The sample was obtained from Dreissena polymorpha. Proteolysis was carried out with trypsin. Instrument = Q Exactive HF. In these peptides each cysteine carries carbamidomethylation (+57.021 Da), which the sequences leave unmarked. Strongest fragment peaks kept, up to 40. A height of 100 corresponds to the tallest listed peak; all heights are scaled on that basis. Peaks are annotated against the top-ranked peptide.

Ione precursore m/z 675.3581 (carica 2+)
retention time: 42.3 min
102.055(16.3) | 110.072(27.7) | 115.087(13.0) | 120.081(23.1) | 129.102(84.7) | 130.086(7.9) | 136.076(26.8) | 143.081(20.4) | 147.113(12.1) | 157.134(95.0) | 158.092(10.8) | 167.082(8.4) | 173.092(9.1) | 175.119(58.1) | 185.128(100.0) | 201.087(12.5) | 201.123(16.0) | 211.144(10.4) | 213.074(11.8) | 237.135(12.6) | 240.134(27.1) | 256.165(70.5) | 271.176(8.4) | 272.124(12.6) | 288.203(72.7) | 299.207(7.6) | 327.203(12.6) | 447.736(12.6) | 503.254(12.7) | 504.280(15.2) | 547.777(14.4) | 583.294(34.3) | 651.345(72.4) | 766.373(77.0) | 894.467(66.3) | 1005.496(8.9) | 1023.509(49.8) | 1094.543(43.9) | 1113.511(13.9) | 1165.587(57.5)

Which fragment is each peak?
b2 185.128 | a2 157.134 | y6 766.373 | y2 288.203 | y5 651.345 | b3 256.165 | y7 894.467 | y1 175.119 | y10 1165.587 | y8 1023.509 | y9 1094.543 | y10^2 583.294 | imm. F 120.081 | internal-AA 143.081 | imm. E 102.055 | y4 504.280 | y9^2 547.777 | internal-AA-CO 115.087 | y8-H2O^2 503.254 | y7^2 447.736 | b4 327.203 | internal-AAE 272.124 | internal-AE 201.087 | y1-NH3 158.092 | internal-AE-CO 173.092 | y8-H2O 1005.496 | y2-NH3 271.176 | a4 299.207

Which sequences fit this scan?
  ALAAEKDFSEIR (confidence 99%)